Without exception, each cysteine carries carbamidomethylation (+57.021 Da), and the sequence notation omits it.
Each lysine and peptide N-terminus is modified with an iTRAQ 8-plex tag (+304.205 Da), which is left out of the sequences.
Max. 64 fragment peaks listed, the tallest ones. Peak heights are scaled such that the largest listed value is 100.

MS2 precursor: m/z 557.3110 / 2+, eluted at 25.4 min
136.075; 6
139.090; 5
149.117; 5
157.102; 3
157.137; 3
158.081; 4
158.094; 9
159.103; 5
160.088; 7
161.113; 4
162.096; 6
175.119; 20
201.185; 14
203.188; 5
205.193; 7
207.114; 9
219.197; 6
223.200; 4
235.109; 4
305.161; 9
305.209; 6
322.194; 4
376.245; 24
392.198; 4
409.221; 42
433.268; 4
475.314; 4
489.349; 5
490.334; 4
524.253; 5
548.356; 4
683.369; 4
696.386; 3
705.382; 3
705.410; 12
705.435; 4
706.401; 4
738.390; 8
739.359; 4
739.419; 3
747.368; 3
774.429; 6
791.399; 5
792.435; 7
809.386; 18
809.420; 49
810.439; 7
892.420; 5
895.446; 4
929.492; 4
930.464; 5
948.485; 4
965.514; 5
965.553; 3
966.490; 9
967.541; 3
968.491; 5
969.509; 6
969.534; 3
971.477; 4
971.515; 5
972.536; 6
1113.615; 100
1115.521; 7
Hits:
1. ALTDSFR	almost certain
Mass error: -5.2 ppm | Share of listed intensity explained: 26% | Backbone bonds with an ion: 5 of 6 | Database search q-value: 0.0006 | Measured neutral mass: 1112.607 Da | Stretches of unproven order: L2-T3
Annotation:
m/z 158.094: y1-NH3
m/z 175.119: y1
m/z 305.161: y2-NH3
m/z 376.245: b1
m/z 392.198: y3-NH3
m/z 409.221: y3
m/z 524.253: y4
m/z 705.410: b4
m/z 738.390: y6
m/z 774.429: b5-H2O
m/z 792.435: b5

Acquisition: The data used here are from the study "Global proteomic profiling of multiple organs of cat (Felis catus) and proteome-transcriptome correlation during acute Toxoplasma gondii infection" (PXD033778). Taxonomy: Felis catus. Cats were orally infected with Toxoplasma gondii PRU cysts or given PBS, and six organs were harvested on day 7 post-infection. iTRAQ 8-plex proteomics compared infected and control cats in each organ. Recorded for this sample: time: 7 days post-infection. For digestion, trypsin was used. Measurements were performed with TripleTOF 5600 as the instrument.